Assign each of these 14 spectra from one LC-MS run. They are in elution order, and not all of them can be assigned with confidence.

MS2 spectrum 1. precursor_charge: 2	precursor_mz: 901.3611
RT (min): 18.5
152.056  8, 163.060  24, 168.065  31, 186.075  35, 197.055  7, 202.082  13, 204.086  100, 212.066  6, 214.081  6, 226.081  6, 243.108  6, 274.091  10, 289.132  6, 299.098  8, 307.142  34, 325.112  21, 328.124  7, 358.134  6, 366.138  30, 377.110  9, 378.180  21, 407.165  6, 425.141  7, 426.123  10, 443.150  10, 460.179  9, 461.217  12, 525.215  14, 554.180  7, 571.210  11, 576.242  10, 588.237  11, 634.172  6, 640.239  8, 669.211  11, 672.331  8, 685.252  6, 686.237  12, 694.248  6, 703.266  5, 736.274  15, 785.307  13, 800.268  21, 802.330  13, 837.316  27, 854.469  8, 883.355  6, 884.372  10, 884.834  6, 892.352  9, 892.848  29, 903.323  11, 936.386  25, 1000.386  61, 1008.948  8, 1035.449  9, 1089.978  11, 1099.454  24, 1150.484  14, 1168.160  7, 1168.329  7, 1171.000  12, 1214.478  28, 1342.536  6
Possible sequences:
* GSSNNQDVVTC(cam)DM(ox)AC(cam)K	0.99
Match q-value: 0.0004 | Observed mass: 1800.708 Da
Peak annotations:
* 214.081 = b(3)-H2O
* 289.132 = y(2)-H2O
* 307.142 = y(2)
* 328.124 = b(4)-H2O
* 358.134 = int. NQD
* 377.110 = int. TC(cam)D
* 378.180 = y(3)
* 443.150 = b(5)-NH3
* 460.179 = b(5)
* 461.217 = y(4)-CH4SO
* 525.215 = y(4)
* 571.210 = b(6)-NH3
* 576.242 = y(5)-CH4SO
* 588.237 = b(6)
* 640.239 = y(5)
* 685.252 = b(7)-H2O
* 686.237 = b(7)-NH3
* 703.266 = b(7)
* 736.274 = y(6)-CH4SO
* 785.307 = b(8)-NH3
* 800.268 = y(6)
* 802.330 = b(8)
* 837.316 = y(7)-CH4SO
* 884.372 = b(9)-NH3
* 892.352 = p-H2O++
* 892.848 = p-NH3++
* 936.386 = y(8)-CH4SO
* 1000.386 = y(8)
* 1035.449 = y(9)-CH4SO
* 1099.454 = y(9)
* 1150.484 = y(10)-CH4SO
* 1214.478 = y(10)
* 1342.536 = y(11)

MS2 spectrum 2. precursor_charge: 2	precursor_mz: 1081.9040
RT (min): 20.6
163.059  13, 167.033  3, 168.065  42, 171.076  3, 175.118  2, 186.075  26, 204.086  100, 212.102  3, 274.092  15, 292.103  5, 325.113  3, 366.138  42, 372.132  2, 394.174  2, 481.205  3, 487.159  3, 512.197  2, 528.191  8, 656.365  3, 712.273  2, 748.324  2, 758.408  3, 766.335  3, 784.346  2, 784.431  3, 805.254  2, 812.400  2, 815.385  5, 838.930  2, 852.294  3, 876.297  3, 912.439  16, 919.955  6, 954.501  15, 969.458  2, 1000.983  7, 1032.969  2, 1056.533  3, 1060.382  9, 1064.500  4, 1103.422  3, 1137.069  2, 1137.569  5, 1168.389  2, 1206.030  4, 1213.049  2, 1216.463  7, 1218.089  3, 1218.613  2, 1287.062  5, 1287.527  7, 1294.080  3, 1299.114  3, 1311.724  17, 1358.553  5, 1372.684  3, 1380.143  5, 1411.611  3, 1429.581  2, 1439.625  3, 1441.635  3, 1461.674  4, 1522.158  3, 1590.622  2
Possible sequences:
* DPNC(cam)SC(cam)AAAGVSC(cam)TC(cam)ASSC(cam)K	0.90
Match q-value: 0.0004 | Observed mass: 2161.793 Da
Peak annotations:
* 394.174 = y(3)
* 481.205 = y(4)
* 487.159 = b(4)
* 712.273 = y(6)
* 805.254 = b(7)
* 876.297 = b(8)
* 1060.382 = y(9)
* 1103.422 = b(11)
* 1216.463 = y(11)
* 1358.553 = y(13)
* 1429.581 = y(14)

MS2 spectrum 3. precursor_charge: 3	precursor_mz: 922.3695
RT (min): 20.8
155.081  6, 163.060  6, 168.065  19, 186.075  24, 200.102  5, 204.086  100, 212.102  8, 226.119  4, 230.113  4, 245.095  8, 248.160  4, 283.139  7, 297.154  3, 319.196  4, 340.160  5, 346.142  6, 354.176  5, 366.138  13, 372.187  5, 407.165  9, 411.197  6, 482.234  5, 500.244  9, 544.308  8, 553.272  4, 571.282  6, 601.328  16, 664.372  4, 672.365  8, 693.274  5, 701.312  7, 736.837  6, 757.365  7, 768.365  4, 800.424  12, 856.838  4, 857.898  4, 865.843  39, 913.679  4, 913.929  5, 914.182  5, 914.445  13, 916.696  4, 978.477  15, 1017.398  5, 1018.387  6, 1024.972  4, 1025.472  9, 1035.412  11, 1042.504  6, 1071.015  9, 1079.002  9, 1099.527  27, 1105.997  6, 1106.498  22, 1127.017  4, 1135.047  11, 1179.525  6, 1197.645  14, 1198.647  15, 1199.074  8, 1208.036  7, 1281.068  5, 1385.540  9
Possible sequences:
* TC(cam)SGNSNNSIPM(ox)TPTSTSSNSDDC(cam)SK	0.60
Observed mass: 2764.087 Da
Peak annotations:
* 693.274 = y(13)++
* 856.838 = y(16)-H2O++
* 865.843 = y(16)++
* 916.696 = p-NH3+++
* 1017.398 = b(10)-H2O
* 1018.387 = b(10)-NH3
* 1035.412 = b(10)
* 1385.540 = y(13)

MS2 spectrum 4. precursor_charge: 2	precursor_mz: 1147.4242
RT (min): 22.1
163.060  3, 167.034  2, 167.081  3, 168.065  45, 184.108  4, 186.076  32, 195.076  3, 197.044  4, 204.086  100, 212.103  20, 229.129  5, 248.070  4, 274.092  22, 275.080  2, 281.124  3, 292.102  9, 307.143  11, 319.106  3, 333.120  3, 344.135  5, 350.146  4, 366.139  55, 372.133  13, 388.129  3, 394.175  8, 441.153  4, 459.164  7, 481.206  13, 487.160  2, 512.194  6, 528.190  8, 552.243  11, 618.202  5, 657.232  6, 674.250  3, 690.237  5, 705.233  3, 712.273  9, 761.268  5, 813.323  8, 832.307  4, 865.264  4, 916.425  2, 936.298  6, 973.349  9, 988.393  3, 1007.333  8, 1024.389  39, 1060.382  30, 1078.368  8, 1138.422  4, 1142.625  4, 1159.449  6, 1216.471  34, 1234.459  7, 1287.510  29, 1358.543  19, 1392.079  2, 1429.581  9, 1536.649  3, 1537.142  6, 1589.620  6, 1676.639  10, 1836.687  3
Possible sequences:
* MDPNC(cam)SC(cam)AAAGVSC(cam)TC(cam)ASSC(cam)K	0.99
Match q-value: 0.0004 | Observed mass: 2292.834 Da
Peak annotations:
* 184.108 = int. PN-CO
* 212.103 = int. PN
* 248.070 = int. C(cam)S
* 275.080 = int. NC(cam)
* 307.143 = y(2)
* 319.106 = int. SC(cam)A
* 333.120 = int. TC(cam)A
* 372.133 = int. PNC(cam)
* 394.175 = y(3)
* 459.164 = int. PNC(cam)S
* 481.206 = y(4)
* 487.160 = int. DPNC(cam)
* 552.243 = y(5)
* 618.202 = b(5)
* 705.233 = b(6)
* 712.273 = y(6)
* 813.323 = y(7)
* 865.264 = b(7)
* 936.298 = b(8)
* 973.349 = y(8)
* 1007.333 = b(9)
* 1024.389 = y(19)++
* 1060.382 = y(9)
* 1078.368 = b(10)
* 1138.422 = p-H2O++
* 1159.449 = y(10)
* 1216.471 = y(11)
* 1234.459 = b(12)
* 1287.510 = y(12)
* 1358.543 = y(13)
* 1429.581 = y(14)
* 1589.620 = y(15)
* 1676.639 = y(16)
* 1836.687 = y(17)

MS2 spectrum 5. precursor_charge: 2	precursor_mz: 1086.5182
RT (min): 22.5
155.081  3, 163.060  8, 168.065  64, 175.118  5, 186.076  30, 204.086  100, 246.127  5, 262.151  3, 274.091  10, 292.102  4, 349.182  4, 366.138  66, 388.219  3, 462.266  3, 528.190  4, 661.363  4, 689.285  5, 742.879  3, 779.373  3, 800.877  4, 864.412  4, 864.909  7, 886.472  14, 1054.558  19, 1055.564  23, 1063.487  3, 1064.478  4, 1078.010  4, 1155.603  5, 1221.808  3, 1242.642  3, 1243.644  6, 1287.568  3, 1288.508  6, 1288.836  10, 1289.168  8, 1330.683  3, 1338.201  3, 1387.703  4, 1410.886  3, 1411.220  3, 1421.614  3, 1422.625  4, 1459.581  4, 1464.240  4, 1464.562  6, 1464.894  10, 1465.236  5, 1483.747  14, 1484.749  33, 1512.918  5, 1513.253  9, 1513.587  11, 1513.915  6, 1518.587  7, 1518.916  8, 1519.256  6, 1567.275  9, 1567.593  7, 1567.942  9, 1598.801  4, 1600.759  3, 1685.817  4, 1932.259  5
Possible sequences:
* ASSGGQSNPGSSTPAPGAAQLSSR	0.90
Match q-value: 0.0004 | Observed mass: 2171.022 Da
Peak annotations:
* 175.118 = y(1)
* 262.151 = y(2)
* 349.182 = y(3)
* 462.266 = y(4)
* 661.363 = y(6)
* 689.285 = b(8)
* 886.472 = y(9)
* 1054.558 = y(11)
* 1055.564 = y(11) iso1
* 1078.010 = p-NH3++
* 1155.603 = y(12)
* 1242.642 = y(13)
* 1422.625 = b(17)-H2O
* 1483.747 = y(16)

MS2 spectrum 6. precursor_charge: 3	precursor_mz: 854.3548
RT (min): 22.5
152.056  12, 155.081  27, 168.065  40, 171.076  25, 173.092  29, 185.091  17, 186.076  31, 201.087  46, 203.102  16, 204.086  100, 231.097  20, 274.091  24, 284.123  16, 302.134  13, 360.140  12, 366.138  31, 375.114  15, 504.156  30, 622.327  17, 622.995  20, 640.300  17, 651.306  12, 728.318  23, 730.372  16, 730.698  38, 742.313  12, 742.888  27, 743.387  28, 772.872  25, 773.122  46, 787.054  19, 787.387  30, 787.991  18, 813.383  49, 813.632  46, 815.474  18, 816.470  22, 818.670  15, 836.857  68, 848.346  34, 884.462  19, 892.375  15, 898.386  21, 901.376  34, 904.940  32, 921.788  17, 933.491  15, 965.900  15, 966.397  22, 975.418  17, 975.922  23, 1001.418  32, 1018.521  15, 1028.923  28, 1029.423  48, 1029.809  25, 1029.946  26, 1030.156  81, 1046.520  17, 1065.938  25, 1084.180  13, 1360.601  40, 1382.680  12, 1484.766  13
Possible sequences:
* AETEEAEEPEEDGEEHVC(cam)VSASK	0.90
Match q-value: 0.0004 | Observed mass: 2560.043 Da
Peak annotations:
* 173.092 = a(2)
* 201.087 = b(2)
* 284.123 = b(3)-H2O
* 302.134 = b(3)
* 651.306 = y(6)
* 836.857 = y(15)++
* 848.346 = p-H2O+++
* 892.375 = y(16)-H2O++
* 901.376 = y(16)++
* 965.900 = y(17)++
* 966.397 = y(17)++ iso1
* 1001.418 = y(18)++
* 1065.938 = y(19)++

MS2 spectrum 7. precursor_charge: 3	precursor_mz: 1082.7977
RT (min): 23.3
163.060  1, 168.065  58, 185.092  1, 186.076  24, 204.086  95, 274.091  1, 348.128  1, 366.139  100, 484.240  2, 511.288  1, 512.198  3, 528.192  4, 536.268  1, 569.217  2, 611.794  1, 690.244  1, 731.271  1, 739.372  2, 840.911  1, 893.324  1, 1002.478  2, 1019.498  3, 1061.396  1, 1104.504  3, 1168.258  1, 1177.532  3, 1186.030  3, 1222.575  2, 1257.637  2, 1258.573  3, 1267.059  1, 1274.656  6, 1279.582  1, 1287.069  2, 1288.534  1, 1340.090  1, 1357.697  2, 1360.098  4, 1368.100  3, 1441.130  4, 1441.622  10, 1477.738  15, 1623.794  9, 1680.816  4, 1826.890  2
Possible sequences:
* (ac)-M(ox)NNPSETSKPSM(ox)ESGDGNTGTQTNGLDFQK	0.55
Observed mass: 3245.371 Da
Peak annotations:
* 731.271 = b(6)
* 1258.573 = y(24)++

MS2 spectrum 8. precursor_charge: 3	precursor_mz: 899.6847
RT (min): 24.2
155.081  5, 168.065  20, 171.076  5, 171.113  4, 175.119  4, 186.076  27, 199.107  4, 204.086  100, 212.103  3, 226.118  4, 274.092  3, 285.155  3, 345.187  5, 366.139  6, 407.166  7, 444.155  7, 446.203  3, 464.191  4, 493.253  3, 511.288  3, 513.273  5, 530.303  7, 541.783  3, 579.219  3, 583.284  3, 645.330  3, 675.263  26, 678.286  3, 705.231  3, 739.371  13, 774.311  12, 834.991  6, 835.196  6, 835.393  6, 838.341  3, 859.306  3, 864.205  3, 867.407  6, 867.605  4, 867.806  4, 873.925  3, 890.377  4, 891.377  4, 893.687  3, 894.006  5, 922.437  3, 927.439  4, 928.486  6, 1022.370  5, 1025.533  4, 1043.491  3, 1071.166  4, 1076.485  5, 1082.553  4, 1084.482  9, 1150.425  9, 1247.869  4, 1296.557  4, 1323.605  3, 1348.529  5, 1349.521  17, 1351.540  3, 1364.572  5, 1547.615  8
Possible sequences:
* C(cam)TPAC(cam)DPGYQPTPGGGC(cam)QDVDEC(cam)R	0.90
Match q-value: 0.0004 | Observed mass: 2696.032 Da
Peak annotations:
* 175.119 = y(1)
* 212.103 = int. PGG
* 444.155 = int. PAC(cam)D
* 446.203 = int. PGYQ
* 464.191 = y(3)
* 579.219 = y(4)
* 675.263 = y(12)++
* 678.286 = y(5)
* 705.231 = b(6)
* 774.311 = y(14)++
* 838.341 = y(15)++
* 859.306 = b(8)
* 893.687 = p-H2O+++
* 894.006 = p-NH3+++
* 1022.370 = b(9)
* 1150.425 = b(10)
* 1348.529 = b(12)
* 1349.521 = y(12)
* 1547.615 = y(14)

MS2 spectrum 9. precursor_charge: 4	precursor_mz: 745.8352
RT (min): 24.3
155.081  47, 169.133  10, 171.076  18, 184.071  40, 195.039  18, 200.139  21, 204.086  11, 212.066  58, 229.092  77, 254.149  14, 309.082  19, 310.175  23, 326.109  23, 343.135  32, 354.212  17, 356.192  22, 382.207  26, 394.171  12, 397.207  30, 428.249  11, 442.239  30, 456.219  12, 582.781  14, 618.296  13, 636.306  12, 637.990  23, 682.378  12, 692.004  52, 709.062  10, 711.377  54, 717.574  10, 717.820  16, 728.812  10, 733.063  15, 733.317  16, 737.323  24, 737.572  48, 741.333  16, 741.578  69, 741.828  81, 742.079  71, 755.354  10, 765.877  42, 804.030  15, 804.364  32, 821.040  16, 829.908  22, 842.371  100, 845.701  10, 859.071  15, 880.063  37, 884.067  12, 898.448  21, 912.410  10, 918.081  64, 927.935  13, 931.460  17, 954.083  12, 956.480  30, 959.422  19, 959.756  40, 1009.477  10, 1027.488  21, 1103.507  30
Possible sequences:
* NNNIDM(ox)EVERPSNSEAHETDTAISYK	0.90
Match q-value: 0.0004 | Observed mass: 2979.312 Da
Peak annotations:
* 212.066 = b(2)-NH3
* 229.092 = b(2)
* 310.175 = y(2)
* 326.109 = b(3)-NH3
* 343.135 = b(3)
* 397.207 = y(3)
* 456.219 = b(4)
* 582.781 = y(10)++
* 618.296 = y(11)++
* 682.378 = y(6)
* 717.820 = y(13)-NH3++
* 741.333 = p-H2O++++
* 741.578 = p-NH3++++
* 741.828 = p-NH3++++ iso1
* 742.079 = p-NH3++++ iso2
* 804.030 = y(21)+++
* 804.364 = y(21)+++ iso1
* 842.371 = y(22)+++
* 880.063 = y(23)+++
* 898.448 = y(8)
* 918.081 = y(24)+++
* 1009.477 = y(9)-H2O
* 1027.488 = y(9)

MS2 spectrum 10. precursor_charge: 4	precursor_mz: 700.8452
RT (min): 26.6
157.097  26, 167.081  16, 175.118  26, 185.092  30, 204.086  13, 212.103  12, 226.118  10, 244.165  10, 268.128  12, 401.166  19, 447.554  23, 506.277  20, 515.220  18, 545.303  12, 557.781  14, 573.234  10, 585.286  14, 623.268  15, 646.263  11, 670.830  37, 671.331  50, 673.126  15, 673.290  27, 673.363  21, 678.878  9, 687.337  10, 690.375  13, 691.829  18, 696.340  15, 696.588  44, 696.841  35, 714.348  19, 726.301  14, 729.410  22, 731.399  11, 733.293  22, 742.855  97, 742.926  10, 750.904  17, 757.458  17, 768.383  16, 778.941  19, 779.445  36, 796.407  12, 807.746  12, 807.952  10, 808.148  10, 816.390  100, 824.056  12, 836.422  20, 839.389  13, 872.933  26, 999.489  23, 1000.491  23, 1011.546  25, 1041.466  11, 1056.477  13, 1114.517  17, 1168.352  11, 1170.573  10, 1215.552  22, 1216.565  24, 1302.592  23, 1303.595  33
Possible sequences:
* AMKPPGGESSNLFGSPEEATPSSRPNR	0.90
Observed mass: 2799.352 Da
Peak annotations:
* 175.118 = y(1)
* 212.103 = int. PGG
* 447.554 = y(12)+++
* 557.781 = y(10)++
* 585.286 = b(12)++
* 670.830 = y(12)++
* 671.331 = y(12)++ iso1
* 696.340 = p-H2O++++
* 696.588 = p-NH3++++
* 696.841 = p-NH3++++ iso1
* 714.348 = y(13)++
* 742.855 = y(14)++
* 796.407 = y(7)-NH3
* 816.390 = y(15)++
* 824.056 = y(24)+++
* 872.933 = y(16)++
* 1056.477 = b(11)

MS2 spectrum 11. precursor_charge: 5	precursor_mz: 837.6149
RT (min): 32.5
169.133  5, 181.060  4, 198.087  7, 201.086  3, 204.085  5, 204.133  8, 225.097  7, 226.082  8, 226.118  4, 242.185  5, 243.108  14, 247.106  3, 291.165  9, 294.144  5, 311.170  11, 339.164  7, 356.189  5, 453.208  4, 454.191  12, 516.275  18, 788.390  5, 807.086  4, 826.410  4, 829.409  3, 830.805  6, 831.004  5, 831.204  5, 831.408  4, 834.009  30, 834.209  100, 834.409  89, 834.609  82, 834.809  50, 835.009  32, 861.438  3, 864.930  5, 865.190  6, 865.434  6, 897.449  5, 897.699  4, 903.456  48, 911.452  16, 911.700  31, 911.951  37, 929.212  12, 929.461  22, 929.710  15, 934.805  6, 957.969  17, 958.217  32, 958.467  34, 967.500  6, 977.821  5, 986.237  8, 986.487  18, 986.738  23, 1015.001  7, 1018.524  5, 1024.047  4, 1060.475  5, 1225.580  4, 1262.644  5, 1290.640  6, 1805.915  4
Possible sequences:
* QNIDAGERPC(cam)LQGYYTAAELKPVLDRPPQDSNAPGASGK	0.90
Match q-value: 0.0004 | Observed mass: 4183.038 Da
Peak annotations:
* 204.133 = y(2)
* 225.097 = b(2)-H2O
* 226.082 = b(2)-NH3
* 226.118 = int. APG
* 243.108 = b(2)
* 291.165 = y(3)
* 339.164 = b(3)-NH3
* 356.189 = b(3)
* 453.208 = b(4)-H2O
* 454.191 = b(4)-NH3
* 516.275 = y(6)
* 788.390 = y(9)
* 807.086 = y(24)+++
* 834.009 = p-H2O^5
* 834.209 = p-NH3^5
* 834.409 = p-NH3^5 iso1
* 834.609 = p-NH3^5 iso2
* 834.809 = p-NH3^5 iso3
* 861.438 = y(25)+++
* 903.456 = y(18)++
* 934.805 = y(27)+++
* 967.500 = y(19)++
* 1024.047 = y(20)++
* 1060.475 = b(19)-H2O++
* 1225.580 = y(13)
* 1805.915 = y(18)

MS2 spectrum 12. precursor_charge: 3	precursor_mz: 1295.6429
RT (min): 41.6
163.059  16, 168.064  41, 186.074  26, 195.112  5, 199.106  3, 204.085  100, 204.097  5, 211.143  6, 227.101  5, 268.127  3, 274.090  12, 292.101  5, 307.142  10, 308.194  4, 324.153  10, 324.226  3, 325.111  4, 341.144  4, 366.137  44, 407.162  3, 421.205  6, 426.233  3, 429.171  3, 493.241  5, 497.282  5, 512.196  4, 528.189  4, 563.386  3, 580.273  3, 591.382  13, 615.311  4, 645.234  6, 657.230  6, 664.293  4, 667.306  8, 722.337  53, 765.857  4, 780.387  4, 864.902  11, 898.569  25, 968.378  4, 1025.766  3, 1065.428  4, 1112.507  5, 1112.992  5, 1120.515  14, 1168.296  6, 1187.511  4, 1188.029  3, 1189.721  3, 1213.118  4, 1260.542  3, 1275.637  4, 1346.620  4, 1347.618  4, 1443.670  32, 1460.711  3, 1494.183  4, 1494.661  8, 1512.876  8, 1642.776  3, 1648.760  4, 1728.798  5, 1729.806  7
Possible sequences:
* APVPLLPPLPPPPPEPESSEDPTSPPEPQDLSSSVC(cam)K	0.90
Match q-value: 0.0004 | Observed mass: 3883.907 Da
Peak annotations:
* 307.142 = y(2)
* 308.194 = int. LPP
* 324.153 = int. PPE
* 324.226 = int. PLL
* 341.144 = int. PQD
* 421.205 = int. PPPE
* 493.241 = y(4)
* 563.386 = a(6)
* 580.273 = y(5)
* 591.382 = b(6)
* 615.311 = int. PPPPPE
* 645.234 = int. PESSED
* 664.293 = int. PPEPQD
* 667.306 = y(6)
* 722.337 = y(13)++
* 765.857 = y(14)++
* 780.387 = y(7)
* 864.902 = y(16)++
* 898.569 = b(9)
* 1120.515 = y(10)
* 1189.721 = b(12)
* 1346.620 = y(12)
* 1347.618 = y(12) iso1
* 1443.670 = y(13)
* 1512.876 = b(15)
* 1728.798 = y(16)
* 1729.806 = y(16) iso1

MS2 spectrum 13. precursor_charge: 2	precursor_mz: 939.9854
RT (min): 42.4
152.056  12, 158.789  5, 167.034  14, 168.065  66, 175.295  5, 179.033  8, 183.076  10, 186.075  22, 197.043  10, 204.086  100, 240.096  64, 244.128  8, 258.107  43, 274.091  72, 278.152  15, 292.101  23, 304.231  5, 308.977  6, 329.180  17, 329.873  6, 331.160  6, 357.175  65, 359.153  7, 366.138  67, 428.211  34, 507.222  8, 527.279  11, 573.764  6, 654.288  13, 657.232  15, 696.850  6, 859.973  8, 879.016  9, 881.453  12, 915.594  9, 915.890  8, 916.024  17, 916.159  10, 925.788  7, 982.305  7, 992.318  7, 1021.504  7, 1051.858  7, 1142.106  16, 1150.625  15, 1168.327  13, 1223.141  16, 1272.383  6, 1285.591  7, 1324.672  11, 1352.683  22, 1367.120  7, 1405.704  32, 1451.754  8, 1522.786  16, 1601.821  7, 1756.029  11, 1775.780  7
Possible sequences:
* (ac)-ASGVAVSDGVIKVFNDMK	0.99
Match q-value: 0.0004 | Observed mass: 1877.956 Da
Peak annotations:
* 183.076 = b(2)-H2O
* 240.096 = b(3)-H2O
* 244.128 = int. SGV
* 258.107 = b(3)
* 278.152 = y(2)
* 329.180 = a(4)
* 357.175 = b(4)
* 359.153 = int. VSDG
* 428.211 = b(5)
* 507.222 = y(4)
* 527.279 = b(6)
* 654.288 = y(5)
* 881.453 = y(7)
* 1150.625 = y(10)
* 1352.683 = y(12)
* 1451.754 = y(13)
* 1522.786 = y(14)
* 1601.821 = b(16)

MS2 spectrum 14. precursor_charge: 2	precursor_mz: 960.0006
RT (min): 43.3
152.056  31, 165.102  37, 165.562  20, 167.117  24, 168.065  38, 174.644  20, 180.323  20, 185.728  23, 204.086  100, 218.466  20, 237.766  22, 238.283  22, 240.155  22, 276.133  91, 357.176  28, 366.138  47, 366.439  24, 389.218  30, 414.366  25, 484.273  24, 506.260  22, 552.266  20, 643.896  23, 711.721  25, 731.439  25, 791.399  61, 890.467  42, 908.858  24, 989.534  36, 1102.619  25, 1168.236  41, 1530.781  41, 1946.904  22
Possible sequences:
* FQINADQLVVGDLVEMK	0.90
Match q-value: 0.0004 | Observed mass: 1917.987 Da
Peak annotations:
* 276.133 = b(2)
* 357.176 = int. DQL
* 389.218 = b(3)
* 506.260 = y(4)
* 791.399 = y(7)
* 890.467 = y(8)
* 989.534 = y(9)
* 1102.619 = y(10)
* 1530.781 = y(14)

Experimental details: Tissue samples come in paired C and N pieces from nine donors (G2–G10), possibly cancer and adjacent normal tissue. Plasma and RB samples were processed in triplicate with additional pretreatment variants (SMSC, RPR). Digestion was done with trypsin. Frag. method: HCD.